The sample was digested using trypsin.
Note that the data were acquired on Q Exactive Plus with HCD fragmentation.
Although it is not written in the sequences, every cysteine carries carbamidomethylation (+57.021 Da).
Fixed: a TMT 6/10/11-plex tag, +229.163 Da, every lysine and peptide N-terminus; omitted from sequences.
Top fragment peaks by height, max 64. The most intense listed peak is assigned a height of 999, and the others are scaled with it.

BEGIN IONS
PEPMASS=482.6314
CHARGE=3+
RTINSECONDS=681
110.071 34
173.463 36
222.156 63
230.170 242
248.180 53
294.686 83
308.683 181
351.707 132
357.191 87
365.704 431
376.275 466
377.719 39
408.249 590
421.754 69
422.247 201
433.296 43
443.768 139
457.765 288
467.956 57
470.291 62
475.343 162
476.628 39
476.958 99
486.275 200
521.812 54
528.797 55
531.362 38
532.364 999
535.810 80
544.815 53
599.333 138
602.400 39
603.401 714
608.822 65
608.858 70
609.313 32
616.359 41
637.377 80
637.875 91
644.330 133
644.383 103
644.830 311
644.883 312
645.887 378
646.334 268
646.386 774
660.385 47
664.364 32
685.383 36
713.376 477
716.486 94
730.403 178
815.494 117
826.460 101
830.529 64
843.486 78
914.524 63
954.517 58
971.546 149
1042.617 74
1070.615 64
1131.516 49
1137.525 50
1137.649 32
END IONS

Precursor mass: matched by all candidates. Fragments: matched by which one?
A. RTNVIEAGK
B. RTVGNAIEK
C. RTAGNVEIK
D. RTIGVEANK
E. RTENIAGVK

Choice E (RTENIAGVK).

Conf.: 99%
Identified fragments:
y3 532.364
y4 603.401
b4-NH3 713.376
y1 376.275
b4++ 365.704
b6++ 457.765
tag ion 230.170
b5++ 422.247
b7++ 486.275
b3++ 308.683
b4 730.403
y2 475.343
b7 971.546
b3-NH3 599.333
a5 815.494
b5-NH3 826.460
p-NH3+++ 476.958
y5 716.486
b4-NH3++ 357.191
b8++ 535.810
b5 843.486
a8 1042.617
b8 1070.615
y6 830.529
b6 914.524
b2-NH3 470.291
b7-NH3 954.517
y8-H2O++ 521.812
b3 616.359
p-H2O+++ 476.628